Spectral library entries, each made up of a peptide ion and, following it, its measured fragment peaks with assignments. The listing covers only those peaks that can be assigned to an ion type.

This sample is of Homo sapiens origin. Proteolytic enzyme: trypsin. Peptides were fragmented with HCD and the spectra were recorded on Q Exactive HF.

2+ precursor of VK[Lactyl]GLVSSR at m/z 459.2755
(818.474,48) <y7>
(801.452,1) <y7-17>
(800.464,2) <y7-18>
(618.358,100) <y6>
(601.333,3) <y6-17>
(600.346,3) <y6-18>
(561.336,8) <y5>
(470.297,2) <b4>
(448.252,15) <y4>
(442.303,2) <a4>
(409.740,9) <y7(2+)>
(371.227,6) <internal K[Lactyl]GL>
(357.214,8) <b3>
(349.183,9) <y3>
(332.159,4) <y3-17>
(300.192,12) <b2>
(283.166,4) <b2-17>
(272.198,2) <a2>
(262.151,3) <y2>
(258.145,14) <internal K[Lactyl]G>
(245.125,2) <y2-17>
(230.149,1) <internal K[Lactyl]G-28>
Confidence in the match: fairly confident, 90%

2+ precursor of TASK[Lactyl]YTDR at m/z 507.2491
(912.437,9) <y7>
(841.406,100) <y6>
(823.390,7) <y6-18>
(754.375,31) <y5>
(554.254,83) <y4>
(537.233,5) <y4-17>
(498.243,6) <precursor-18(2+)>
(421.205,6) <y6(2+)>
(391.193,27) <y3>
(377.690,8) <y5(2+)>
(290.147,6) <y2>
(242.113,5) <b3-18>
Confidence in the match: fairly confident, 90%